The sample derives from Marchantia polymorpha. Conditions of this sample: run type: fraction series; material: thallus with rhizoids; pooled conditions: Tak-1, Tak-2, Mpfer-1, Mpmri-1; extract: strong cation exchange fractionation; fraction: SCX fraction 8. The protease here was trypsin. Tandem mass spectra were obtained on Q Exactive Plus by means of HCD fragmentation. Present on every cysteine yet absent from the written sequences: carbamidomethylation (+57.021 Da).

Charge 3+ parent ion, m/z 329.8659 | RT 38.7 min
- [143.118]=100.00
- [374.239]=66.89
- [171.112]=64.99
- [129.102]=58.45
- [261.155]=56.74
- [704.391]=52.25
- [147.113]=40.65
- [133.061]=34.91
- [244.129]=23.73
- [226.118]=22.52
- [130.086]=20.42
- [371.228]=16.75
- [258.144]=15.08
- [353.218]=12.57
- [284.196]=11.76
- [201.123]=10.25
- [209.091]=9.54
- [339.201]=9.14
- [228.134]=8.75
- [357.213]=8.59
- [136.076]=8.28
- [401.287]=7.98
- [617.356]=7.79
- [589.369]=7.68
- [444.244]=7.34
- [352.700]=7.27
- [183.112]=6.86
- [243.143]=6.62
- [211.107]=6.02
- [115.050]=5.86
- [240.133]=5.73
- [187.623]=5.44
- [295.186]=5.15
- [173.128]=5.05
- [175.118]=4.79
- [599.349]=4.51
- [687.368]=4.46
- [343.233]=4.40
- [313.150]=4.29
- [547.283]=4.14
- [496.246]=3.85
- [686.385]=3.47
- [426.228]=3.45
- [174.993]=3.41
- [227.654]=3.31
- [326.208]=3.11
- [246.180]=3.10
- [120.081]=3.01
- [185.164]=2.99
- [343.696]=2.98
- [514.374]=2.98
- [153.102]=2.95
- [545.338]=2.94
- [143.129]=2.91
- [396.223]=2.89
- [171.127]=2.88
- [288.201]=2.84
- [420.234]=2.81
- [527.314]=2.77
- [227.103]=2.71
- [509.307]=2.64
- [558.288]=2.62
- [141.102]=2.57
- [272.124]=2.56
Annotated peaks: 147.113: y1, 246.180: y2, 374.239: y3, 187.623: y3^2+, 617.356: y5, 704.391: y6, 352.700: y6^2+, 171.112: b2, 284.196: b3, 371.228: b4, 129.102: y1-H2O, 130.086: y1-NH3, 357.213: y3-NH3, 599.349: y5-H2O, 686.385: y6-H2O, 687.368: y6-NH3, 343.696: y6-H2O^2+, 153.102: b2-H2O, 353.218: b4-H2O, 143.118: a2, 343.233: a4, 173.128: int(LS-CO), 183.112: int(LS-H2O), 201.123: int(LS), 228.134: int(QV), 244.129: int(DK), 444.244: int(LSDK)
Top hit: GILSDKQVK
Estimated confidence: very strong, 99%
Modifications: none
Elemental formula: C43H78N12O14
Theoretical neutral mass: 986.5760 Da
Precursor error: -0.2 ppm
Bonds covered: 6 of 8
Termini: one end was not made by the enzyme